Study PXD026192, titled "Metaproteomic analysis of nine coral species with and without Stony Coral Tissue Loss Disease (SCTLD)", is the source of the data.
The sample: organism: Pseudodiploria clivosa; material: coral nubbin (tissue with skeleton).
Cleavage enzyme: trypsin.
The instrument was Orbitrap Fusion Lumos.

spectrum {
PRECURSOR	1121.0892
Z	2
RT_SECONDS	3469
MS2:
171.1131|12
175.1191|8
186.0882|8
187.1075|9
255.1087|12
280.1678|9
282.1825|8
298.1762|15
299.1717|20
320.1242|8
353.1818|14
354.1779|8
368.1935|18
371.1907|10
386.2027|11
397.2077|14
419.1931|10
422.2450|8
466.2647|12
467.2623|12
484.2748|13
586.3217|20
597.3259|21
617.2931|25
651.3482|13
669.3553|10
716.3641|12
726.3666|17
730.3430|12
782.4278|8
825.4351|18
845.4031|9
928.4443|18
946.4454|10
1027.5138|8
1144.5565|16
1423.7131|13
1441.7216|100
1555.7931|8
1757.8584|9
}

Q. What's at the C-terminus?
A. Lysine [K].

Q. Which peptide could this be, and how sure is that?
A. LGQSVTTIPTVGFN[Deamidated]VETVSYK
Estimated confidence: 0.95

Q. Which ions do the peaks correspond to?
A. 397.21 y3 | 597.33 y5 | 726.37 y6 | 825.44 y7 | 1144.56 y10 | 1441.72 y13 | 171.11 b2 | 299.17 b3 | 386.20 b4 | 586.32 b6 | 1423.71 y13-18 | 1027.51 y19-17^2+ | 368.19 b4-18 | 467.26 b5-18 | 669.36 b7-18 | 186.09 int. GQ | 187.11 int. SV | 280.17 int. PTV-18 | 298.18 int. PTV | 320.12 int. GFN[Deamidated] | 419.19 int. VGFN[Deamidated] | 617.29 int. PTVGFN[Deamidated]

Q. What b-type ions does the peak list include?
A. b2, b3, b4 and b6.

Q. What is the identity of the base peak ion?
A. m/z 1441.7216 is y13: the last 13 residues (PTVGFNVETVSYK), charge 1+.